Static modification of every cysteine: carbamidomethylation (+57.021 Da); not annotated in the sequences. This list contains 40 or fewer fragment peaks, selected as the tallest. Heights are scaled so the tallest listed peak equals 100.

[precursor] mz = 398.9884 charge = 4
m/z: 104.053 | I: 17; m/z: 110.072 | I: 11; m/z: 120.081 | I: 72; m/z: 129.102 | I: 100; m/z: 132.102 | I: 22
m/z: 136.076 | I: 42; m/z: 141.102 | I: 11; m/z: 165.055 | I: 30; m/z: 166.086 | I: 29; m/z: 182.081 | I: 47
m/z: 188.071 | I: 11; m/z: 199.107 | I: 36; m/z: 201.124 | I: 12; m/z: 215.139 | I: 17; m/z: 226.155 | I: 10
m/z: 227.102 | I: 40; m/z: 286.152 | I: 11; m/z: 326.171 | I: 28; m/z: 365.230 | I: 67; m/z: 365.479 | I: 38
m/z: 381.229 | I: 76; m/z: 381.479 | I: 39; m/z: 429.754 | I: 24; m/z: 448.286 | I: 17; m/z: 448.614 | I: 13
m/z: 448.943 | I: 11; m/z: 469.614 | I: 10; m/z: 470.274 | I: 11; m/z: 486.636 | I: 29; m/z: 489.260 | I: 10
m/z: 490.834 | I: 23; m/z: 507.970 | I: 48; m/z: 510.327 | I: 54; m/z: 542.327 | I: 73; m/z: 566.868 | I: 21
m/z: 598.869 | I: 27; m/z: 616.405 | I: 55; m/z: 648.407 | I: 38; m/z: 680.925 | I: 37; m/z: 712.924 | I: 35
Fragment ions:
immonium M	104.05
y1	132.10
a2	141.10
internal PEV	326.17
y6²⁺	381.23
y7²⁺	429.75
y13³⁺	507.97
y9-CH4SO²⁺	510.33
y9²⁺	542.33
y10-CH4SO²⁺	566.87
y10²⁺	598.87
y11-CH4SO²⁺	616.41
y11²⁺	648.41
y12-CH4SO²⁺	680.93
y12²⁺	712.92
Call: APEVLPKPRM(ox)RGLL - confident
Modified residues: oxidation on M10
Chemical formula: C71H125N21O18S
Error: +0.8 ppm
Backbone bonds with an ion: 8 of 13
Protein match: Cytochrome c oxidase subunit 6C (COX6C, P09669)
Position in protein: 2-15
Protein's organism: Homo sapiens
Measured neutral mass: 1591.924 Da

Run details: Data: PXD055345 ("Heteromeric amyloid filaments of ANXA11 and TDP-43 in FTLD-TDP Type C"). Species: Homo sapiens. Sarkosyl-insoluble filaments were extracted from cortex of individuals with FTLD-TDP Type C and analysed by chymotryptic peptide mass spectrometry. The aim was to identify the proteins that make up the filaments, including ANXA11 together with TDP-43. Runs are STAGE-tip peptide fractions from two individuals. Recorded for this sample: material: prefrontal cortex, sarkosyl-insoluble filament extract; clinical group: FTLD-TDP type C; extract: sarkosyl-insoluble, chymotrypsin digest; fraction: 2. Enzyme used for proteolysis: chymotrypsin. MS2 spectra: HCD, acquired on Q Exactive Plus.